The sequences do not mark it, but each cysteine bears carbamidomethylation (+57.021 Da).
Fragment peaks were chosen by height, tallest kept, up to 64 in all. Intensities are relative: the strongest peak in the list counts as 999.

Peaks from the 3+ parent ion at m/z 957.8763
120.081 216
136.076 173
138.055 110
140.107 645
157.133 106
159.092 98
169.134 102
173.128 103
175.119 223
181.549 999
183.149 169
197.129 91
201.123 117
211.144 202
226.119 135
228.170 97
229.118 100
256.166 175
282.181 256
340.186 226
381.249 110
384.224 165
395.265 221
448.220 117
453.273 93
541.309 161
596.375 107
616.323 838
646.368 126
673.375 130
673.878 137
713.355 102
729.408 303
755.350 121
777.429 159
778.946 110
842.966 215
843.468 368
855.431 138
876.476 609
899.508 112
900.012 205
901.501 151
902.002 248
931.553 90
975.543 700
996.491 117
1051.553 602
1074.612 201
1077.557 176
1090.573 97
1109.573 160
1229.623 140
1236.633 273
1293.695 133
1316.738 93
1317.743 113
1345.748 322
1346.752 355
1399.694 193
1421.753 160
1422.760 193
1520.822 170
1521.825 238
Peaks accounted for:
175.12  y1 +R
616.32  y5
729.41  y6 +L
876.48  y7 +F
975.54  y8 +V
1074.61  y9 +V
1316.74  y11 +EL
256.17  b2 +K(prop)A
384.22  b3 +Q
596.38  b5 +LV
1345.75  b12
673.38  b12++
842.97  b15++ +PIE
899.51  b16++ +L
157.13  a1
228.17  a2
1317.74  a12
282.18  int. LPA
340.19  int. PIE
395.27  int. LPAL
453.27  int. PIEL
120.08  Imm-F
673.88  b12++ M+1
843.47  b15++ M+1
900.01  b16++ M+1
1346.75  b12 M+1
Peptide matches: {"K(prop)AQLVVIAHDVDPIELVVFLPALCR": 0.90}
Precursor mass error: -0.7 ppm | Explained intensity: 47% | Bonds covered: 12 of 24 | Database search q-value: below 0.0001 | Protein: Large ribosomal subunit protein eL8 (RPL7A, P62424) | Order not fixed by the main ion series: K1-A2, L4-V5, V6-D12, P13-I14, P21-C24

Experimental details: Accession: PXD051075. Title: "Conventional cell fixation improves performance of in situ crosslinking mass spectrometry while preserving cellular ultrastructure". Species in the dataset: Escherichia coli and Homo sapiens. Digestion was done with trypsin. Instrument used: Orbitrap Eclipse. Fragmentation used: HCD.